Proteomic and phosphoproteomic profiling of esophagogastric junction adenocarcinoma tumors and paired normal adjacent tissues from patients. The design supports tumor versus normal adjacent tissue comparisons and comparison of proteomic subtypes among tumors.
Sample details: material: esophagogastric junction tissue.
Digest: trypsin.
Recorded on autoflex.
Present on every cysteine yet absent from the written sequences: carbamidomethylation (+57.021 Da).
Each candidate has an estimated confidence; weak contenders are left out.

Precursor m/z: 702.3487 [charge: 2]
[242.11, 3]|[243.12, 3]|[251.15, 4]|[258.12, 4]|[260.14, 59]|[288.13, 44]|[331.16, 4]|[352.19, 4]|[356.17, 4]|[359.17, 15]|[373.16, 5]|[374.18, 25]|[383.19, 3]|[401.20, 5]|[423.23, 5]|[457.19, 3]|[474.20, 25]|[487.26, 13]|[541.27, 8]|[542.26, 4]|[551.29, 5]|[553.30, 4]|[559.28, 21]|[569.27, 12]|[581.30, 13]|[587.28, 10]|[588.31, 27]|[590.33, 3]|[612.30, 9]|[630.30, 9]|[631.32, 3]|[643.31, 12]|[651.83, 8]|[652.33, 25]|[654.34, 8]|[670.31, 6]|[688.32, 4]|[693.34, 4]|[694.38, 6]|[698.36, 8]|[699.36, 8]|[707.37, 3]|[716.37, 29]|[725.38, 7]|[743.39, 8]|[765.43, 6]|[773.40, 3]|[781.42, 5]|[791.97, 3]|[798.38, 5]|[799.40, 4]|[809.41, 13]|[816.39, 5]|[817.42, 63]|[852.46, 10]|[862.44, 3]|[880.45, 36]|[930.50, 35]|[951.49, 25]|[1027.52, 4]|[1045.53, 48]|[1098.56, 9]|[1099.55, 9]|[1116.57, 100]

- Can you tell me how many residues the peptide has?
  The peptide is 12 residues long.

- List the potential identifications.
  TWADLTQTLHAF - 99%

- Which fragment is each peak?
  374.18 (y3); 487.26 (y4); 588.31 (y5); 716.37 (y6); 817.42 (y7); 930.50 (y8); 1045.53 (y9); 1116.57 (y10); 651.83 (y11^2+); 288.13 (b2); 359.17 (b3); 474.20 (b4); 587.28 (b5); 688.32 (b6); 816.39 (b7); 356.17 (y3-H2O); 698.36 (y6-H2O); 799.40 (y7-H2O); 1027.52 (y9-H2O); 1098.56 (y10-H2O); 1099.55 (y10-NH3); 643.31 (y11-NH3^2+); 569.27 (b5-H2O); 670.31 (b6-H2O); 798.38 (b7-H2O); 260.14 (a2); 559.28 (a5); 693.34 (p-H2O^2+); 251.15 (internal LH); 352.19 (internal TLH); 401.20 (internal ADLT); 423.23 (internal TLHA)

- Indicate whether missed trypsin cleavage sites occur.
  None present.

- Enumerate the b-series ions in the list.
  b2, b3, b4, b5, b6 and b7.

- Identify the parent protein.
  Potassium-transporting ATPase subunit beta (ATP4B, P51164), residues 105 to 116.

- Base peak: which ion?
  Peak m/z 1116.57 -> y10: the last 10 residues (ADLTQTLHAF), charge 1+.